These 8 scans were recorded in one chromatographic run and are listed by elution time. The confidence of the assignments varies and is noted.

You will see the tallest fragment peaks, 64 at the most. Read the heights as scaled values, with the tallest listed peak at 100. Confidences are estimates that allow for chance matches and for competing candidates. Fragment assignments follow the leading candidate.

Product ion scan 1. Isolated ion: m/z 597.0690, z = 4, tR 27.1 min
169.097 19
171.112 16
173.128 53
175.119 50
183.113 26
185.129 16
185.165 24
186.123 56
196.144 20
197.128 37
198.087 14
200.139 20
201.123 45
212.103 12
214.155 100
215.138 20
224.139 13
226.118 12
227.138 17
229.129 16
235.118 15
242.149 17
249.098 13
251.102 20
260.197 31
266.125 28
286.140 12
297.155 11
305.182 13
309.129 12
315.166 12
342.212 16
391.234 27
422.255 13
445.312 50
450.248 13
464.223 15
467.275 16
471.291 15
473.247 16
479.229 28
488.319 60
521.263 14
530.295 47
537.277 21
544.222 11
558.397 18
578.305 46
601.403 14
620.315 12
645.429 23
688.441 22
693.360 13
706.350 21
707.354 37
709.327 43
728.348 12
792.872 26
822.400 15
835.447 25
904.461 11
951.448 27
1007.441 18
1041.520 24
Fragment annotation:
185.129	b2
260.197	y2
286.140	int(PTS)
342.212	int(IGK[+43.0058])
450.248	b4
464.223	int(HQPT)
471.291	y4-NH3
488.319	y4
521.263	b9++
544.222	int(PTSEE)
578.305	b5
601.403	y5
620.315	b11++
688.441	y6
728.348	b13++
792.872	b14++
904.461	b8
1041.520	b9
Ranked matches:
  LAQHQPTQHPTSEELSIGK[+43.0058]IK [probable, 90%]
Explained intensity: 24%

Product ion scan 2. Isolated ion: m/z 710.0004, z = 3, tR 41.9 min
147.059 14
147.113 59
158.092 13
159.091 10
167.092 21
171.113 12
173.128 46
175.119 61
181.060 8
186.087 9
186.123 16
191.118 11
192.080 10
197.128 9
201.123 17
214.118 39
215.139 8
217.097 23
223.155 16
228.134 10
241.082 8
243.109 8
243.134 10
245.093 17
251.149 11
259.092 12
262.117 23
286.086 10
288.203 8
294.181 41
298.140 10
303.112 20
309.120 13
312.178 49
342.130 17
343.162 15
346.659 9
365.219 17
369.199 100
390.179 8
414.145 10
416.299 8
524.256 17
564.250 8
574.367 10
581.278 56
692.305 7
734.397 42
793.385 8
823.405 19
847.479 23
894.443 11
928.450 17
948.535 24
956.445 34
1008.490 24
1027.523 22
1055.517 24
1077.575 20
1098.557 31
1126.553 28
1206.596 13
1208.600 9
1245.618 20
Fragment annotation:
158.092	y1-NH3
175.119	y1
245.093	b2-NH3
262.117	b2
342.130	int(EPD)
346.659	y5-H2O++
369.199	y2
390.179	b3
564.250	y4-NH3
581.278	y4
692.305	y5-H2O
823.405	y6
894.443	y7
1008.490	y8
Ranked matches:
  FNQC[+57.0215]QLDTINALEPDH[+57.0215]R [possible, 60%]
  FNQC[+57.0215]QLDTINALEPD[+57.0215]HR [unlikely, 15%]

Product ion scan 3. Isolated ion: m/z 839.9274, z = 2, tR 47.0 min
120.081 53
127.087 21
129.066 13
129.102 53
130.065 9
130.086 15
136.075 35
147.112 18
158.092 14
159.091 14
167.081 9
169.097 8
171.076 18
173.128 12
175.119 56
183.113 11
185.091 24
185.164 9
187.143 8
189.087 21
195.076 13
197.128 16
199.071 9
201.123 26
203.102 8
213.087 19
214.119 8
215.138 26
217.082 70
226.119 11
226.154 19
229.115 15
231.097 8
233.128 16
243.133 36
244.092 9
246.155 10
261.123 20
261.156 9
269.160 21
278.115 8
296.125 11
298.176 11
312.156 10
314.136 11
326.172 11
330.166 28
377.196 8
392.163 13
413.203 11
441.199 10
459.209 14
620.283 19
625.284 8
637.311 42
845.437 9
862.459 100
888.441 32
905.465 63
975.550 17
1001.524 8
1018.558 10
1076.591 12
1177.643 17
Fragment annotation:
136.075	imm. Y
158.092	y1-NH3
175.119	y1
189.087	a2
199.071	b2-H2O
217.082	b2
246.155	y2
312.156	b3-H2O
330.166	b3
377.196	y3
392.163	int(PYM)
441.199	b4-H2O
459.209	b4
620.283	y5-NH3
637.311	y5
888.441	y7-NH3
905.465	y7
1001.524	y8-NH3
1018.558	y8
Ranked matches:
  TDLETTLPK[+43.0058]PYMAR [possible, 55%]

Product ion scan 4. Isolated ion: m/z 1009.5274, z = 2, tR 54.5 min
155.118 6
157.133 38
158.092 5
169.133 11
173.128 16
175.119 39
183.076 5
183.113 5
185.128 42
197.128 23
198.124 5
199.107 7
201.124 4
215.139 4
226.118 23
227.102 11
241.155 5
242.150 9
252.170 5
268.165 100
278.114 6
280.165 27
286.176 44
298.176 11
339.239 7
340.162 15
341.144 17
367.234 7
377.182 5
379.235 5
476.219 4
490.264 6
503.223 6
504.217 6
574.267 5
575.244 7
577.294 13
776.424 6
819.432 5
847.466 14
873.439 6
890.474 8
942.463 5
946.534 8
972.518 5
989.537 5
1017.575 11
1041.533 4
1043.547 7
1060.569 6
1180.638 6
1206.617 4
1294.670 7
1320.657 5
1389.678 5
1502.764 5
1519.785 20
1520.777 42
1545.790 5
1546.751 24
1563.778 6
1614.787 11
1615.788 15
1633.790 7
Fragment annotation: none made
Ranked matches: unidentified

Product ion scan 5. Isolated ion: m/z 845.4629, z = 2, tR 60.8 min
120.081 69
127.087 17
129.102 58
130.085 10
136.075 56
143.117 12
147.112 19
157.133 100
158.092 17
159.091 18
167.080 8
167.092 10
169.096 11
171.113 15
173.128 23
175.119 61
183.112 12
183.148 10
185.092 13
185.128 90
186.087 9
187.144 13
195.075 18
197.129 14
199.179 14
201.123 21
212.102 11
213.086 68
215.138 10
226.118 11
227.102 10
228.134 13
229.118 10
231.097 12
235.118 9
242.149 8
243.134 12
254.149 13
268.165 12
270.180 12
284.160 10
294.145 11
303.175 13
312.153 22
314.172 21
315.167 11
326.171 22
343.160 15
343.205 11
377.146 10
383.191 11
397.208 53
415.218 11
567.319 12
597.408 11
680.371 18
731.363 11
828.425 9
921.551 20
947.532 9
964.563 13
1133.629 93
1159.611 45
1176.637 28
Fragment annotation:
136.075	imm. Y
157.133	a2
158.092	y1-NH3
175.119	y1
185.128	b2
242.149	int(LGA)
303.175	y3
312.153	int(VPD)
314.172	b3
326.171	int(PDL)
397.208	b4-H2O
415.218	b4
680.371	y6
947.532	y8-NH3
964.563	y8
1159.611	y10-NH3
1176.637	y10
Ranked matches:
  AIETVPDLK[+43.0058]TYLGAR [likely, 70%]

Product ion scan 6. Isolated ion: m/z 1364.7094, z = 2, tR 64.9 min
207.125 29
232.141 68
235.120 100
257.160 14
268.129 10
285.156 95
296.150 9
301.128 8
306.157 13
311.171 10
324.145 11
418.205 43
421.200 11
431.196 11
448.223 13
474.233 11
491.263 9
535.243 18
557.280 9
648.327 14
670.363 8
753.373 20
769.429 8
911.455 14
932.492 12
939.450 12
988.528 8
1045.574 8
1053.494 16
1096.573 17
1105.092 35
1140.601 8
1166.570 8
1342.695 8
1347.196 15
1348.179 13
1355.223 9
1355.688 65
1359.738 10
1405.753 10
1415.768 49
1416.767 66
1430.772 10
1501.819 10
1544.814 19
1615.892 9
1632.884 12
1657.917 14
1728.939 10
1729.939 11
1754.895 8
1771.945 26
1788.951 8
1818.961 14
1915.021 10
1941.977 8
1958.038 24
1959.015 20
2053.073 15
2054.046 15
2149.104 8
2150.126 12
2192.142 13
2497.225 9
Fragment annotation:
207.125	int(PH-CO)
232.141	y2
235.120	int(PH)
257.160	a3
268.129	b3-NH3
285.156	b3
296.150	int(HW-CO)
301.128	int(WN)
306.157	int(APH)
324.145	int(HW)
418.205	y4
421.200	int(PHW)
431.196	b4-NH3
448.223	b4
535.243	int(PHWN)
557.280	y5-NH3
648.327	int(PHWNI)
670.363	y6-NH3
753.373	b7
769.429	y7-NH3
911.455	a8
932.492	y8-NH3
939.450	b8
1045.574	y9-NH3
1053.494	b9
1096.573	y19-NH3++
1105.092	y19++
1140.601	y20++
1166.570	b10
1355.223	p-H2O++
1355.688	p-NH3++
1359.738	y12-NH3
1430.772	y13-NH3
1544.814	y14-NH3
1657.917	y15-NH3
1771.945	y16-NH3
1788.951	y16
1941.977	b17
1958.038	y17-NH3
2192.142	y19-NH3
Ranked matches:
  NGIYAPHWNINANSLLYVIRGEGR via the M+1 peak [probable, 90%]
Explained intensity: 70%

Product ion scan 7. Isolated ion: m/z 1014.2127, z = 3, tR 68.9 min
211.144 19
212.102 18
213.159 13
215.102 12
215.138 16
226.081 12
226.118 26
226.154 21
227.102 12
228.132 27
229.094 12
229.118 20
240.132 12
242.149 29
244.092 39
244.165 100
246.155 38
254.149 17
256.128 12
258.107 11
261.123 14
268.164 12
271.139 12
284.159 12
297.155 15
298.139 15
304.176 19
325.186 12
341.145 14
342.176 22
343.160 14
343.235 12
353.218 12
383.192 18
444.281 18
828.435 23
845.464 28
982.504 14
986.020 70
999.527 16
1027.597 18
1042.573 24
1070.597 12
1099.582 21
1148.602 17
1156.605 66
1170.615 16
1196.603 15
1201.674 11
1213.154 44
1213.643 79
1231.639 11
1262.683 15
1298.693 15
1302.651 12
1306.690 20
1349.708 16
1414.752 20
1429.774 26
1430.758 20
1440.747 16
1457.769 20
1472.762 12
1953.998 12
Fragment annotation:
242.149	b3
246.155	y2
325.186	b4-H2O
342.176	int(INN)
383.192	int(PLD[+57.0215])
982.504	y8-H2O
986.020	y17++
1042.573	y18++
1099.582	y19++
1156.605	y20++
1213.154	y21++
1262.683	y22++
1302.651	y11-NH3
1349.708	y24++
1472.762	y13-NH3
1953.998	y17-NH3
Ranked matches:
  LAGTSSVINNLPLD[+57.0215]VVAATFNLQRNEAR [unlikely, 35%]

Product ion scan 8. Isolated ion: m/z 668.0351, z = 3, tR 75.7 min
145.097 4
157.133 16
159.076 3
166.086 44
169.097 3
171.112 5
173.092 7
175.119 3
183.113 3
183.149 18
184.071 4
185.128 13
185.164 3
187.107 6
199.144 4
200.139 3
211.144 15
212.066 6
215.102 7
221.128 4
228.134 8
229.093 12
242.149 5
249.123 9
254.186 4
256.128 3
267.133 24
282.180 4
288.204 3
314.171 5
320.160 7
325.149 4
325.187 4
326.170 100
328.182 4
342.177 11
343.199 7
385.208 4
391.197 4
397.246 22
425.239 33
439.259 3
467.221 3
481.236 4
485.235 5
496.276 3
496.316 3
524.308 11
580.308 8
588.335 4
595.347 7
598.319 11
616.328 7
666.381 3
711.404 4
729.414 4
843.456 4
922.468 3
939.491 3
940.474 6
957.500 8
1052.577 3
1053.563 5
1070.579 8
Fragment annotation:
157.133	a2
166.086	y1
185.128	b2
242.149	b3
249.123	y2-H2O
267.133	y2
314.171	int(DVV)
320.160	y3-H2O
325.187	b4-H2O
326.170	int(PLD)
342.177	int(INN)
343.199	b4
385.208	int(DVVA)
391.197	y4-H2O
425.239	int(PLDV)
524.308	int(PLDVV)
588.335	a7
595.347	int(PLDVVA)
598.319	b7-H2O
616.328	b7
711.404	b8-H2O
729.414	b8
843.456	b9
939.491	b10-H2O
940.474	b10-NH3
957.500	b10
1052.577	b11-H2O
1053.563	b11-NH3
1070.579	b11
Ranked matches:
  LAGTSSVINNLPLDVVAATF [confident, 99%]
Explained intensity: 65%

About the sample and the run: Proteins were cut into peptides with trypsin. Ions fragmented via HCD.